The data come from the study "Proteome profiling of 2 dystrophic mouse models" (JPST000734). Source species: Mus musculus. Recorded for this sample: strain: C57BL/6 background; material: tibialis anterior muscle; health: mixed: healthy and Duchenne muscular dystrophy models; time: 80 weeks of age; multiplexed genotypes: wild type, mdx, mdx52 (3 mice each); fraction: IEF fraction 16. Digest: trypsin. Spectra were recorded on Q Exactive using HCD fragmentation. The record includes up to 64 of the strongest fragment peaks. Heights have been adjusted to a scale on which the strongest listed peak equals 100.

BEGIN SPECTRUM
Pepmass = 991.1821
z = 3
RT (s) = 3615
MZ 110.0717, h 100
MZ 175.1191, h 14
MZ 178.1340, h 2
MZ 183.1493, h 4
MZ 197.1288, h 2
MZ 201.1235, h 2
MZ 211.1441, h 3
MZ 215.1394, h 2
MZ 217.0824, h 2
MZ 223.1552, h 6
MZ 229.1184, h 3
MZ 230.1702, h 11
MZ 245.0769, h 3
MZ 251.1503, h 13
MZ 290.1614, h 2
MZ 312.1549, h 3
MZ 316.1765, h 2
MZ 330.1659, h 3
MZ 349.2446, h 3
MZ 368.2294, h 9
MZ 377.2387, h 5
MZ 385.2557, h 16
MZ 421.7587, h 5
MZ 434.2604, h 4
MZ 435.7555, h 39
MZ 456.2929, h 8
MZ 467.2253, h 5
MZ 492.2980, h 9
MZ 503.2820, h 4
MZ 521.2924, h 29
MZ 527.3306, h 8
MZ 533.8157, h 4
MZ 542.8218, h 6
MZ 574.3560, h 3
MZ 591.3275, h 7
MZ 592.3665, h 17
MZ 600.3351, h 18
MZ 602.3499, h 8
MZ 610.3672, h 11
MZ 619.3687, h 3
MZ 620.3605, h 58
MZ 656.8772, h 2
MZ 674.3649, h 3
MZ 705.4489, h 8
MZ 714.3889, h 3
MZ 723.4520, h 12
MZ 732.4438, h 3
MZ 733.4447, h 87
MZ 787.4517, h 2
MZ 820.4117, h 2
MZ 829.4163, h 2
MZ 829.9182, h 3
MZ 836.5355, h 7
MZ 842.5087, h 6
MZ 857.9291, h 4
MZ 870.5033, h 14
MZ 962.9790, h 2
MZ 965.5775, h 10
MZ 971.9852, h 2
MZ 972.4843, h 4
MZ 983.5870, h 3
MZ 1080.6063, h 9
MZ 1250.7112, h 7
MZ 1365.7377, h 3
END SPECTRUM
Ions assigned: 110.0717 immonium H; 175.1191 y1; 183.1493 PL-CO internal; 197.1288 LT-H2O internal; 201.1235 DL-CO internal; 211.1441 PL internal; 215.1394 LT internal; 217.0824 TD internal; 223.1552 LH-CO internal; 229.1184 DL internal; 230.1702 whole tag; 245.0769 DE internal; 251.1503 LH internal; 312.1549 LTD-H2O internal; 330.1659 LTD internal; 349.2446 a1; 368.2294 y3-NH3; 377.2387 b1; 385.2557 y3; 434.2604 b2; 435.7555 b6++; 456.2929 y4; 467.2253 HLTD internal; 492.2980 b7++; 503.2820 b3-H2O; 521.2924 b3; 527.3306 y5; 533.8157 b8-H2O++; 542.8218 b8++; 591.3275 b9-H2O++; 592.3665 a4; 600.3351 b9++; 602.3499 b4-H2O; 610.3672 y6-CH4SO; 620.3605 b4; 656.8772 b10++; 674.3649 y6; 705.4489 a5; 714.3889 b11++; 723.4520 y7-CH4SO; 733.4447 b5; 787.4517 y7; 820.4117 b13-H2O++; 829.4163 b13++; 829.9182 b13++ isotope; 836.5355 y8-CH4SO; 842.5087 a6; 857.9291 b14++; 870.5033 b6; 962.9790 b16-H2O++; 965.5775 b7-H2O; 971.9852 b16++; 972.4843 b16++ isotope; 983.5870 b7; 1080.6063 y10-CH4SO; 1250.7112 y12-CH4SO; 1365.7377 y13-CH4SO
Proposed peptide: [TMT6plex]-FGSVLHLTDLDDDGLDEIIM[Oxidation]AAPLR
Reliability: 99%
Chemical formula: C128[13C]4H212N31[15N]O43S | Calculated mass: 2970.5211 Da | Mass error: +1.1 ppm | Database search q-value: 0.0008 | Protein: Phosphatidylinositol-glycan-specific phospholipase D (Gpld1, O70362) | Protein positions: 715-739 | Taxon: Mus musculus